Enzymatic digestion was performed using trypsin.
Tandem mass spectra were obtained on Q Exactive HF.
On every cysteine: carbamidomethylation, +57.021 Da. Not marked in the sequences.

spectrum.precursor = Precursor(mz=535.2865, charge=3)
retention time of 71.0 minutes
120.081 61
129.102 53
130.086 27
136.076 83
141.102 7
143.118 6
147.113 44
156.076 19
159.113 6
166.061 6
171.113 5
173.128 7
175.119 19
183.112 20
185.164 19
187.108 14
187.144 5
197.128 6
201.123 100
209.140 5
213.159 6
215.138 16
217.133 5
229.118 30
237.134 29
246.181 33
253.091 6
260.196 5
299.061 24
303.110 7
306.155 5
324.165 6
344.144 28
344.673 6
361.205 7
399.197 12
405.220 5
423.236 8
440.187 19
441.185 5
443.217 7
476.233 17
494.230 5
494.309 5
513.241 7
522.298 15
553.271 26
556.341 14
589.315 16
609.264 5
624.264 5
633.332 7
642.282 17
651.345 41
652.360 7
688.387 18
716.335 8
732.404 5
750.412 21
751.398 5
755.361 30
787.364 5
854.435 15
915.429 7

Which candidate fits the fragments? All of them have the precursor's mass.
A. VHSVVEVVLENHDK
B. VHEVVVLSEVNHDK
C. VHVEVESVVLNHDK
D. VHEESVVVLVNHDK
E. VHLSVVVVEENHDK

A. A count of matched b and y ions gives 12 for A, 4 for B, 4 for C, 4 for D and 5 for E.

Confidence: 99%
Matched peaks: y1-H2O = 129.102 | y1-NH3 = 130.086 | y1 = 147.113 | a2 = 209.140 | b2 = 237.134 | b3-H2O = 306.155 | b3 = 324.165 | y3 = 399.197 | b4-H2O = 405.220 | b4 = 423.236 | a5 = 494.309 | y4 = 513.241 | b5 = 522.298 | b6-H2O = 633.332 | y5 = 642.282 | b6 = 651.345 | b7-H2O = 732.404 | b7 = 750.412 | y6 = 755.361 | y7 = 854.435